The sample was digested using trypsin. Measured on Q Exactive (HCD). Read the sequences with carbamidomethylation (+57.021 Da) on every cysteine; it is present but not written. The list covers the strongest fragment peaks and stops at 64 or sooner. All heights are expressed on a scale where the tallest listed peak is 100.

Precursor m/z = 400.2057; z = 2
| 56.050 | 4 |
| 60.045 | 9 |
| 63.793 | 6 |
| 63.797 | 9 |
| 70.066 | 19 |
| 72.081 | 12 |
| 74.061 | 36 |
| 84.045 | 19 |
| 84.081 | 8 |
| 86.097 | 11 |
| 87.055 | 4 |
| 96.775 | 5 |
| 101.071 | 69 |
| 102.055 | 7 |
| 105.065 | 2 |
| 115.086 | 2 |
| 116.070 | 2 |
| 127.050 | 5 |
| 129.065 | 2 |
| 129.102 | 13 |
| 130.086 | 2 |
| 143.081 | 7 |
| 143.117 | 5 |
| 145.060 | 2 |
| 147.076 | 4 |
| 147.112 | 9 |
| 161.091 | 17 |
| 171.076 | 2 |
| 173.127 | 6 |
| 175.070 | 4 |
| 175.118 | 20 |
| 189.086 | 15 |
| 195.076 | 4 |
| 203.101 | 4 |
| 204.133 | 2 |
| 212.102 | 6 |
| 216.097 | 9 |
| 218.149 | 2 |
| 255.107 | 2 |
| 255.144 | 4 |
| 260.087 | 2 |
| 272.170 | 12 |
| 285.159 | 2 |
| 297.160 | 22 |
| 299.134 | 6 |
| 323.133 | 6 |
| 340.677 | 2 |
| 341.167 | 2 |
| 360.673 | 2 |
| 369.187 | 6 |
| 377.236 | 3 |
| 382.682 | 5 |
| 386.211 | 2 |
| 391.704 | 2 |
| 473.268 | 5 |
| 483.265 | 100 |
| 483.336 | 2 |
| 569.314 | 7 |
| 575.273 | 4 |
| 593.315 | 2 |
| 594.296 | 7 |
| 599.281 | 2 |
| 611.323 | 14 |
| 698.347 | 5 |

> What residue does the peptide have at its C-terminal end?
It is arginine (R).

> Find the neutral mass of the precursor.
It comes to 798.397 Da, via (m/z − 1.00728) × 2.

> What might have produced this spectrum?
- TEGHLSR - 0.85

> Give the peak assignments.
y(1)	175.118
y(5)	569.314
y(5)++	285.159
y(6)	698.347
y(6)-H2O++	340.677
y(6)-NH3++	341.167
a(1)	74.061
a(2)	203.101
imm S	60.045
imm E-H2O	84.045
imm L/I	86.097
imm E	102.055

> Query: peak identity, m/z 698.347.
That peak, m/z 698.347, is y(6): the last 6 residues (EGHLSR), charge 1+.

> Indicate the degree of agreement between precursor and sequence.
By calculation the m/z is 400.2065, which means an error of -2.0 ppm.